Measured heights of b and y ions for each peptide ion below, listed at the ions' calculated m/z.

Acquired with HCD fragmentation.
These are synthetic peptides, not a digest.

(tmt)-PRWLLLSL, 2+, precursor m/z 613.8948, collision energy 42
132.102	50 = y1
219.134	74 = y2
391.747	89 = b4^2+
448.289	100 = b5^2+
483.324	20 = b2
504.831	46 = b6^2+
548.347	15 = b7^2+
669.403	10 = b3
782.487	48 = b4
895.572	62 = b5
1008.656	10 = b6

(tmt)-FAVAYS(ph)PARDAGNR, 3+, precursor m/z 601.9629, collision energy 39
175.119	73 = y1
289.162	1 = y2
344.678	6 = y6^2+
346.183	7 = y3
377.239	23 = b1
380.196	4 = y7^2+
417.220	68 = y4
428.723	100 = y8^2+
448.276	37 = b2
532.247	17 = y5
547.344	50 = b3
618.381	48 = b4
781.445	5 = b5

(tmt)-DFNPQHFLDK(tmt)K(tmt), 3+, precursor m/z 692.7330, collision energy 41
345.197	50 = b1
367.270	32 = y2^2+
376.276	26 = y1
424.784	3 = y3^2+
481.326	7 = y4^2+
484.743	7 = b6^2+
492.266	33 = b2
554.860	15 = y5^2+
558.277	1 = b7^2+
606.308	100 = b3
623.390	16 = y6^2+
703.361	11 = b4
733.534	28 = y2
735.945	17 = y8^2+
792.967	2 = y9^2+
831.420	47 = b5
848.561	14 = y3
850.962	1 = b10^2+
866.501	3 = y10^2+
961.645	17 = y4
968.479	11 = b6
1108.713	18 = y5
1115.547	6 = b7
1228.631	4 = b8
1245.772	9 = y6
1343.658	9 = b9
1470.883	2 = y8

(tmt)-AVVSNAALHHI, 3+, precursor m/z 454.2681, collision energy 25
132.102	11 = y1
260.156	16 = y4^2+
269.161	51 = y2
295.674	21 = y5^2+
301.207	4 = b1
331.193	28 = y6^2+
388.214	31 = y7^2+
400.276	88 = b2
406.220	51 = y3
431.730	22 = y8^2+
499.344	100 = b3
519.304	68 = y4
546.822	9 = b9^2+
586.376	47 = b4
590.341	95 = y5
615.351	19 = b10^2+
661.378	36 = y6
700.419	80 = b5
771.456	19 = b6
775.421	15 = y7
842.493	11 = b7
862.453	10 = y8

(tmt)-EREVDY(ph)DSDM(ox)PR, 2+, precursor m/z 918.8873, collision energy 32
175.119	11 = y1
272.172	37 = y2
359.213	9 = b1
419.207	69 = y3
515.314	15 = b2
534.234	3 = y4
608.758	5 = b7^2+
621.266	44 = y5
644.357	12 = b3
709.787	10 = b9^2+
736.293	3 = y6
739.784	8 = y11^2+
743.425	10 = b4
783.305	6 = b10^2+
831.831	4 = b11^2+
858.452	100 = b5
979.323	35 = y7
1094.350	5 = y8
1101.482	2 = b6
1193.418	5 = y9
1216.508	40 = b7
1303.541	3 = b8
1418.567	51 = b9
1565.603	5 = b10

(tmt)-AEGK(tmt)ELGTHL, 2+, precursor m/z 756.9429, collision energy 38
269.161	97 = y2
301.207	30 = b1
370.208	13 = y3
427.230	20 = y4
430.250	40 = b2
487.290	47 = b5^2+
540.314	12 = y5
542.322	2 = y8^2+
543.832	27 = b6^2+
572.342	44 = b7^2+
606.843	3 = y9^2+
622.866	75 = b8^2+
691.396	100 = b9^2+
844.529	8 = b4
973.572	20 = b5
1026.615	1 = y7
1083.636	14 = y8
1086.656	13 = b6
1143.677	14 = b7
1212.679	9 = y9
1244.725	18 = b8

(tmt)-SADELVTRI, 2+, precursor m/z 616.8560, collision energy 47
132.102	2 = y1
288.203	7 = y2
317.202	16 = b1
388.239	10 = b2
389.251	6 = y3
488.319	18 = y4
503.266	66 = b3
551.309	3 = b8^2+
601.403	8 = y5
632.309	100 = b4
730.446	14 = y6
745.393	43 = b5
844.461	8 = b6
845.473	4 = y7
916.510	3 = y8

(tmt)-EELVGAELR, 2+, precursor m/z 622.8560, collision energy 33
175.119	44 = y1
288.203	100 = y2
359.213	17 = b1
417.246	2 = y3
488.255	20 = b2
545.304	4 = y5
601.339	20 = b3
644.373	5 = y6
700.408	15 = b4
757.429	17 = b5
828.466	13 = b6
886.499	3 = y8
957.509	23 = b7
1070.593	2 = b8

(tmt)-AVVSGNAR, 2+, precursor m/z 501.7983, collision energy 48
175.119	100 = y1
246.156	17 = y2
301.207	62 = b1
400.276	79 = b2
417.220	10 = y4
499.344	41 = b3
504.252	13 = y5
586.376	17 = b4
603.321	15 = y6
643.398	28 = b5
702.389	16 = y7

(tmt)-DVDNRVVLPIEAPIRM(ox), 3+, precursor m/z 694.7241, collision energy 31
166.053	4 = y1
345.197	7 = b1
415.222	18 = b5^2+
464.756	4 = b6^2+
471.758	4 = y8^2+
514.290	11 = b7^2+
559.292	100 = b3
570.832	25 = b8^2+
603.328	11 = y5
675.901	7 = b10^2+
740.422	29 = b11^2+
762.440	54 = y13^2+
775.941	14 = b12^2+
942.508	7 = y8

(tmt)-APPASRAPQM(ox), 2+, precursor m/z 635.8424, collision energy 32
166.053	6 = y1
301.207	97 = b1
391.165	12 = y3
398.260	5 = b2
405.245	9 = b6^2+
437.216	9 = y8^2+
440.764	8 = b7^2+
462.202	2 = y4
485.742	43 = y9^2+
553.319	12 = b9^2+
566.350	4 = b4
618.303	1 = y5
653.382	2 = b5
705.335	2 = y6
776.372	3 = y7
873.425	15 = y8
970.477	100 = y9

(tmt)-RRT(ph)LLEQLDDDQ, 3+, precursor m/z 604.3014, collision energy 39
147.076	88 = y1
262.103	23 = y2
271.690	8 = b2^2+
362.197	7 = b3^2+
386.271	14 = b1
418.739	24 = b4^2+
475.281	42 = b5^2+
539.802	100 = b6^2+
542.372	7 = b2
603.831	72 = b7^2+
660.374	31 = b8^2+
717.887	31 = b9^2+
775.401	23 = b10^2+

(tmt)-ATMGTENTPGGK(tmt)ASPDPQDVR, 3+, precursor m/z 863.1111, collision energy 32
175.119	7 = y1
274.187	57 = y2
301.207	7 = b1
402.255	3 = b2
533.295	3 = b3
614.326	100 = y5
776.918	7 = y13^2+
802.429	7 = b12^2+
820.407	3 = b6
837.948	7 = b13^2+
881.464	10 = b14^2+
934.450	3 = b7
987.504	77 = b16^2+
1035.498	7 = b8
1157.573	17 = b19^2+